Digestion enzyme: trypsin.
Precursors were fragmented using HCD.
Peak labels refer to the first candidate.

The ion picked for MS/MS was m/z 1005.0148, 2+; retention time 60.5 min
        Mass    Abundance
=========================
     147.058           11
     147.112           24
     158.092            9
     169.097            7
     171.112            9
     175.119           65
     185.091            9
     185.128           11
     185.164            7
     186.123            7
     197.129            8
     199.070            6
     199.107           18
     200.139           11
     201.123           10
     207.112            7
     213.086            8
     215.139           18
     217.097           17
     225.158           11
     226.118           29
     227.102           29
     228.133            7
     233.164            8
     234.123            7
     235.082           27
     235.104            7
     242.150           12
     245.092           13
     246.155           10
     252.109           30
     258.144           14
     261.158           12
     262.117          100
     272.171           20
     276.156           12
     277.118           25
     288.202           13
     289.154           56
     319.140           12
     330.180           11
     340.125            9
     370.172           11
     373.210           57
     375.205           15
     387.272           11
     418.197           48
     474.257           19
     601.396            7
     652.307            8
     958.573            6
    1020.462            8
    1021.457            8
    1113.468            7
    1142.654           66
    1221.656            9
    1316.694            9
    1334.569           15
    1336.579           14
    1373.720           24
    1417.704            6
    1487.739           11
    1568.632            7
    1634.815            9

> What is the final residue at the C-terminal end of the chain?
R (arginine).

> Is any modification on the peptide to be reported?
Yes, record propionamide on C7.

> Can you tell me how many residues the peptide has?
The peptide is 18 residues long.

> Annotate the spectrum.
b2 (262.117) | y11 (1142.654) | y1 (175.119) | y13 (1373.720) | b3 (375.205) | b2-NH3 (245.092) | y2 (288.202) | int. FNG (319.140) | y14 (1487.739) | y3 (387.272) | int. PSGQ (370.172) | y12 (1316.694) | y1-NH3 (158.092) | y15 (1634.815) | y5 (601.396) | a2 (234.123) | y9 (958.573)

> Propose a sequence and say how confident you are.
FNIFNGC[Propionamide]PSGQTATIVLR (confidence 90%)

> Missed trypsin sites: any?
No missed sites.

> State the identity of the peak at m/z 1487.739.
The ion y14 gives the peak at m/z 1487.739; it corresponds to the last 14 residues (NGCPSGQTATIVLR), charge 1+.

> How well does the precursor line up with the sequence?
The m/z should be 1005.0173 in theory, so the error is -2.5 ppm.